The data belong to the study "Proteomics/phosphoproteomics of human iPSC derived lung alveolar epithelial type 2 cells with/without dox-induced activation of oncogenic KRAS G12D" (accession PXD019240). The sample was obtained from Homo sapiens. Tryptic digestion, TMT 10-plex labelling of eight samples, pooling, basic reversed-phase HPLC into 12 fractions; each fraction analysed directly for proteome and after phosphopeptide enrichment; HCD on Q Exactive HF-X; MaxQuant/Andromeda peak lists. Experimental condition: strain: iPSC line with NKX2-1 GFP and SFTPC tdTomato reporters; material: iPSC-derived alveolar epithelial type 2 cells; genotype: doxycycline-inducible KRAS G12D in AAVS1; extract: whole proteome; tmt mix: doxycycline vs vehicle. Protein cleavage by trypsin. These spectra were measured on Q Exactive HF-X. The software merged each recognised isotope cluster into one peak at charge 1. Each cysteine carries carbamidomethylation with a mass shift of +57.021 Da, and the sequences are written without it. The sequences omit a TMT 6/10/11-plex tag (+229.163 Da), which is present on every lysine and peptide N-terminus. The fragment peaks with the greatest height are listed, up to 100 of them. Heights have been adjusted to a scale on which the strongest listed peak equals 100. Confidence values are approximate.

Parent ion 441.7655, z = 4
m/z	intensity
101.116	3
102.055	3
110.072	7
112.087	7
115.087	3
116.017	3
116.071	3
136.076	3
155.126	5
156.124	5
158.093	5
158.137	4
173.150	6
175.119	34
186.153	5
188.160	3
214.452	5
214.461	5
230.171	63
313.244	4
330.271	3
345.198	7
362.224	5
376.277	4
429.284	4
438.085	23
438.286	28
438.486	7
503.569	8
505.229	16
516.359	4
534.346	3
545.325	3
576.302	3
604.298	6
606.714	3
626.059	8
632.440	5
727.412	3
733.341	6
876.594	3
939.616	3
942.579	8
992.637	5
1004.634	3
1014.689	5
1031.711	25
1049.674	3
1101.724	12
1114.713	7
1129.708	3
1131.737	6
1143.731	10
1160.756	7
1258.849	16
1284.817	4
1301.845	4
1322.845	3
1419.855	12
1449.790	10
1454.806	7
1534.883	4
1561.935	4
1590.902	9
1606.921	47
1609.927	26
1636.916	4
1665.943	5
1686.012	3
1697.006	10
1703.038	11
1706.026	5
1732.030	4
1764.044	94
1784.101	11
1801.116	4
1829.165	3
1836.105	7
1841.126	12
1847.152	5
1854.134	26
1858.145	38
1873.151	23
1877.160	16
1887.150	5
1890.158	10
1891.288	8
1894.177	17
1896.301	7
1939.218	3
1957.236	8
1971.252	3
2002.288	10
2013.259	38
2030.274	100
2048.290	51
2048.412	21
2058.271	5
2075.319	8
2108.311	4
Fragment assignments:
y1 175.12
y5 1031.71
y5^2+ 516.36
y6 1160.76
y8 1419.86
b1 345.20
b2 505.23
b3 604.30
b4 733.34
y1-17 158.09
y5-17 1014.69
y6-17 1143.73
a3 576.30
parent 1764.04
imm E 102.06
imm R-17 112.09
whole tag 230.17
Sequence: DCVEAAKKR
Conf.: probable
Formula: C67[13C]12H137N18[15N]3O21S
Mass error: -0.2 ppm
Protein: Vigilin (HDLBP, Q00341)
Order not fixed by the main ion series: A5-K8